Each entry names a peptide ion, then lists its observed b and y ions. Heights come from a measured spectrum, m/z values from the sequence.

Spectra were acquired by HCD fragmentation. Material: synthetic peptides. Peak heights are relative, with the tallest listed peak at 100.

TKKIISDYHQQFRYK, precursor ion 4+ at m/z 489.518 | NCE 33
{686.326, 100} = y10^2
{585.296, 53} = y8^2
{503.764, 42} = y7^2
{742.868, 40} = y11^2
{390.533, 29} = y8^3
{869.463, 27} = y6
{741.404, 25} = y5
{230.150, 23} = b2
{642.810, 22} = y9^2
{613.346, 21} = y4
{799.410, 20} = y12^2
{575.974, 19} = y13^3
{471.329, 18} = b4
{147.113, 14} = y1
{435.235, 12} = y6^2
{466.277, 9} = y3
{336.179, 9} = y7^3
{358.245, 9} = b3
{310.176, 7} = y2
{543.801, 7} = b9^2
{618.672, 6} = y14^3
{292.710, 6} = b5^2
{457.886, 6} = y10^3
{393.740, 6} = b7^2
{786.472, 6} = b7
{1006.522, 6} = y7
{533.276, 4} = y12^3
{863.457, 3} = y13^2
{405.556, 3} = b10^3
{236.168, 3} = b4^2
{584.413, 3} = b5
{949.535, 2} = b8
{1371.644, 2} = y10
{607.830, 2} = b10^2
{336.226, 2} = b6^2
{362.870, 1} = b9^3
{549.298, 1} = b13^3
{428.876, 1} = y9^3
{1169.585, 1} = y8
{495.581, 1} = y11^3
{371.206, 1} = y5^2
{475.271, 1} = b8^2
{603.653, 1} = b14^3
{307.176, 1} = y4^2
{1284.612, 1} = y9

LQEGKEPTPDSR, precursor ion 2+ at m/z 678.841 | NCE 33
{672.331, 100} = y6
{262.151, 87} = y2
{1115.533, 43} = y10
{801.374, 42} = y7
{242.150, 41} = b2
{685.352, 35} = b6
{986.490, 34} = y9
{1095.532, 16} = b10
{558.270, 16} = y10^2
{474.231, 15} = y4
{371.193, 14} = b3
{622.299, 13} = y11^2
{929.469, 9} = y8
{556.309, 8} = b5
{175.119, 5} = y1
{493.749, 5} = y9^2
{428.214, 4} = b4
{883.452, 4} = b8
{575.278, 4} = y5
{465.238, 2} = y8^2
{377.178, 1} = y3
{336.669, 1} = y6^2
{1243.591, 1} = y11
{782.404, 1} = b7

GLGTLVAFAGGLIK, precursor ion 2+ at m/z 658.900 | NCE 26
{776.466, 100} = y8
{875.535, 78} = y9
{705.429, 44} = y7
{329.182, 31} = b4
{988.619, 28} = y10
{442.266, 25} = b5
{558.361, 21} = y6
{487.324, 19} = y5
{171.113, 18} = b2
{1146.688, 14} = y12
{541.334, 13} = b6
{228.134, 10} = b3
{147.113, 9} = y1
{612.372, 6} = b7
{260.197, 6} = y2
{430.302, 5} = y4
{1089.667, 4} = y11
{353.218, 3} = y7^2
{373.281, 2} = y3
{494.813, 2} = y10^2
{759.440, 2} = b8
{830.477, 1} = b9
{573.848, 1} = y12^2
{545.337, 1} = y11^2
{438.271, 1} = y9^2
{887.499, 1} = b10
{1057.604, 1} = b12
{1170.688, 1} = b13
{944.520, 1} = b11

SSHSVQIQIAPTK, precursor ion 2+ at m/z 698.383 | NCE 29
{147.113, 100} = y1
{345.213, 78} = y3
{611.351, 59} = y11^2
{416.250, 29} = y4
{312.130, 26} = b3
{1084.636, 25} = y10
{626.289, 20} = b6
{399.162, 20} = b4
{898.536, 19} = y8
{1051.553, 16} = b10
{657.393, 13} = y6
{498.231, 12} = b5
{739.373, 12} = b7
{867.432, 11} = b8
{770.477, 11} = y7
{980.516, 11} = b9
{248.160, 10} = y2
{997.604, 8} = y9
{529.334, 7} = y5
{654.867, 6} = y12^2

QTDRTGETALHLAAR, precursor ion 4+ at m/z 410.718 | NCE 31
{430.277, 100} = y4
{284.172, 65} = y5^2
{317.193, 62} = y3
{567.336, 52} = y5
{426.756, 25} = y8^2
{175.119, 24} = y1
{340.714, 19} = y6^2
{376.232, 17} = y7^2
{470.920, 13} = y13^3
{504.602, 12} = y14^3
{680.420, 12} = y6
{246.156, 8} = y2
{519.788, 7} = y10^2
{432.577, 6} = y12^3
{751.457, 5} = y7
{491.277, 3} = y9^2
{852.505, 1} = y8
{960.438, 1} = b9
{284.840, 1} = y8^3
{230.114, 1} = b2
{445.204, 1} = b8^2
{215.642, 1} = y4^2
{788.353, 1} = b7
{489.251, 1} = b14^3
{1073.522, 1} = b10

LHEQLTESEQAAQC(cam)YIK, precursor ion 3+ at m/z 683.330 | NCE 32
{782.387, 100} = y6
{853.424, 95} = y7
{621.336, 54} = b5
{583.291, 48} = y4
{851.426, 38} = b7
{508.251, 38} = b4
{711.349, 37} = y5
{147.113, 35} = y1
{981.482, 34} = y8
{251.150, 32} = b2
{722.383, 28} = b6
{380.193, 21} = b3
{938.458, 19} = b8
{423.260, 18} = y3
{1067.500, 17} = b9
{260.197, 16} = y2
{1197.557, 10} = y10
{361.695, 9} = b6^2
{633.802, 7} = b11^2
{534.254, 7} = b9^2
{1110.525, 7} = y9
{469.733, 6} = b8^2
{1195.559, 5} = b10
{391.697, 4} = y6^2
{598.283, 4} = b10^2
{1266.596, 4} = b11
{669.320, 3} = b12^2
{426.217, 3} = b7^2
{491.245, 3} = y8^2
{427.215, 3} = y7^2
{1337.633, 3} = b12
{733.350, 2} = b13^2
{1326.599, 2} = y11

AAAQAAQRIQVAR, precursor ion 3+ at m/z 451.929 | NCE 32
{506.804, 100} = y9^2
{606.352, 96} = y11^2
{570.833, 58} = y10^2
{471.286, 38} = y8^2
{143.081, 27} = b2
{175.119, 18} = y1
{641.871, 17} = y12^2
{435.767, 11} = y7^2
{371.738, 6} = y6^2
{342.177, 6} = b4
{214.119, 5} = b3
{345.224, 3} = y3

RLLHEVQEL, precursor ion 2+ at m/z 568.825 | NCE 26
{503.277, 100} = b8^2
{438.756, 69} = b7^2
{748.446, 28} = b6
{649.378, 16} = b5
{374.727, 16} = b6^2
{325.193, 14} = b5^2
{520.335, 14} = b4
{876.505, 13} = b7
{389.203, 10} = y3
{383.277, 6} = b3
{132.102, 5} = y1
{261.145, 5} = y2
{754.373, 3} = y6
{488.271, 2} = y4
{1005.548, 2} = b8
{270.192, 1} = b2
{260.671, 1} = b4^2
{617.314, 1} = y5
{867.457, 1} = y7

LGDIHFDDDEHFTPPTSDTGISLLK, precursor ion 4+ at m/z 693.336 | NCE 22
{630.419, 100} = y6
{771.828, 57} = b13^2
{731.466, 37} = y7
{1020.435, 31} = b18^2
{933.525, 31} = y9
{919.405, 30} = b16^2
{846.493, 26} = y8
{714.308, 24} = b19^3
{460.313, 21} = y4
{573.397, 18} = y5
{613.272, 17} = b16^3
{366.237, 16} = y7^2
{820.355, 13} = b14^2
{547.239, 12} = b14^3
{147.113, 10} = y1
{962.921, 10} = b17^2
{1034.573, 9} = y10
{467.266, 9} = y9^2
{1099.469, 7} = b20^2
{721.305, 3} = b12^2
{1542.650, 3} = b13
{514.888, 3} = b13^3
{1028.432, 3} = b9
{536.283, 3} = b5
{614.843, 3} = y12^2
{260.197, 3} = y2
{647.770, 3} = b11^2
{373.281, 2} = y3
{800.021, 2} = b22^3
{423.750, 2} = y8^2

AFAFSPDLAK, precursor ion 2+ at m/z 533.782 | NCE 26
{848.451, 100} = y8
{219.113, 60} = b2
{777.414, 55} = y7
{630.346, 36} = y6
{290.150, 25} = b3
{543.314, 16} = y5
{498.263, 5} = y9^2
{331.234, 2} = y3
{218.150, 2} = y2
{437.218, 2} = b4
{389.211, 1} = y7^2
{424.729, 1} = y8^2
{147.113, 1} = y1
{995.520, 1} = y9
{524.250, 1} = b5
{446.261, 1} = y4
{315.676, 1} = y6^2
{272.160, 1} = y5^2